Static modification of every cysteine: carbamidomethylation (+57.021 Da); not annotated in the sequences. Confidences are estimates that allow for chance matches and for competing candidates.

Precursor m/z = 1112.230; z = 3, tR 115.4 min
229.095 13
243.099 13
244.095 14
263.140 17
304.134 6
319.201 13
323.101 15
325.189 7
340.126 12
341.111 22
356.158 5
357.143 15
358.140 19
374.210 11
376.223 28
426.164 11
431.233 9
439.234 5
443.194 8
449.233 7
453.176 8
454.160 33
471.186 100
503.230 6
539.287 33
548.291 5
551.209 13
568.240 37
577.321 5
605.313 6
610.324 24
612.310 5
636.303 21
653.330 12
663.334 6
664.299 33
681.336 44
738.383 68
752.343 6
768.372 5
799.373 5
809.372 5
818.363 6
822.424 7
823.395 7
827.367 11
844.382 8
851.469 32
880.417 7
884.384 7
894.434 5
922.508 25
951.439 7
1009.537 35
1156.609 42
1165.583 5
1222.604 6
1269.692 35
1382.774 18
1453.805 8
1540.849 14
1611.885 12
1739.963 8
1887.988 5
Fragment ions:
int. NN: 229.095
b2+: 243.099
int. EN: 244.095
int. GVM(ox): 304.134
y3+: 319.201
int. NPI: 325.189
int. ENN-H2O: 340.126
b3+: 357.143
int. ENN: 358.140
int. PIY: 374.210
y4+: 376.223
int. PIYG: 431.233
int. NNPI: 439.234
a4+: 443.194
b4-H2O+: 453.176
b4-NH3+: 454.160
b4+: 471.186
y5+: 539.287
int. PFFGV: 548.291
b5-NH3+: 551.209
b5+: 568.240
y6+: 610.324
b6-NH3+: 664.299
y8+: 738.383
b7-NH3+: 827.367
b7+: 844.382
y9+: 851.469
b8-NH3+: 884.384
y10+: 922.508
y11+: 1009.537
y12+: 1156.609
y13+: 1269.692
y14+: 1382.774
y15+: 1453.805
y16+: 1540.849
y17+: 1611.885
Candidate: (ac)-AENNPIYGPFFGVM(ox)GAASAIIFSALGAAYGTAK
Certainty: 99%
Molecular formula: C154H228N36O45S | Monoisotopic mass: 3333.6380 Da | From protein: V-type proton ATPase proteolipid subunit (VATPc, Q1HQ99) | Organism: Bombyx mori

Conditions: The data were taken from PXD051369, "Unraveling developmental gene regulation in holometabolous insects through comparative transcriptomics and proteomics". The sample derives from Bombyx mori. Cryo-milled whole animals lysed in LDS/DTT, short NuPAGE gel run, in-gel trypsin digestion, C18 StageTips; 50 cm C18 nanoLC, Orbitrap Exploris 480, positive mode, top-20 DDA; MaxQuant LFQ. Recorded for this sample: material: whole animal; time: egg, freshly laid (white); stage: egg. The peptides come from proteins digested with trypsin. MS instrument: Orbitrap Exploris 480 | fragmentation: HCD.